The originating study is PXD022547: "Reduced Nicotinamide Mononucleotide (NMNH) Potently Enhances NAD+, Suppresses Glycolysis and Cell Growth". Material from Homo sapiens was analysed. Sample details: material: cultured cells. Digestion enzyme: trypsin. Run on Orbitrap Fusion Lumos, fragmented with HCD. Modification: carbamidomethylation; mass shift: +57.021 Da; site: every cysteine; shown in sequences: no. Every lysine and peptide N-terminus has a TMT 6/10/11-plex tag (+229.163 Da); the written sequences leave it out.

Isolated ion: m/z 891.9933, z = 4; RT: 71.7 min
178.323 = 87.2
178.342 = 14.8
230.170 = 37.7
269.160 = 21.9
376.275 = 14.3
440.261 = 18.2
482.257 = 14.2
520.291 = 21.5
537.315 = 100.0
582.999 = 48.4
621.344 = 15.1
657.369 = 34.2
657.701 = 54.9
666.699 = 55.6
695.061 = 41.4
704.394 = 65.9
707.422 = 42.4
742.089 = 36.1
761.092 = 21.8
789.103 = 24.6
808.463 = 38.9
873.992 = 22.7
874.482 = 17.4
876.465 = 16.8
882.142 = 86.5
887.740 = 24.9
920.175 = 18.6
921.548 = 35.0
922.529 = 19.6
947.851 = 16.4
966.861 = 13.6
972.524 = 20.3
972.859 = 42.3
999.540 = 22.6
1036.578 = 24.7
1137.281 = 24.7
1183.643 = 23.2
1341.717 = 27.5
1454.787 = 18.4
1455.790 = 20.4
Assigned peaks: tag ion 230.170, y5²⁺ 269.160, y4 440.261, b6²⁺ 482.257, y5-NH3 520.291, y5 537.315, b11³⁺ 582.999, b3 621.344, b13³⁺ 666.699, b14³⁺ 704.394, y7 707.422, b15³⁺ 742.089, b16³⁺ 761.092, y8 808.463, b11²⁺ 873.992, b19³⁺ 882.142, prec-NH3⁴⁺ 887.740, y9 921.548, b22³⁺ 972.524, b22³⁺ iso1 972.859, b13²⁺ 999.540, y10 1036.578, y11 1183.643, y13 1341.717, y14 1454.787, y14 iso1 1455.790
Rank 1: VYEGERPLTKDNHLLGTFDLTGIPPAPR - 99%
Modified residues: only the fixed ones; Theoretical neutral mass: 3563.9506 Da; Error: -1.8 ppm; Backbone bonds with an ion: 15 of 27; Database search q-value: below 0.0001; Source protein: Endoplasmic reticulum chaperone BiP (HSPA5, P11021); Position in protein: 465-492; Observed mass: 3563.944 Da; Residues the ladder does not order: V1-E3, G4-R6, P7-D11, N12-H13, P25-R28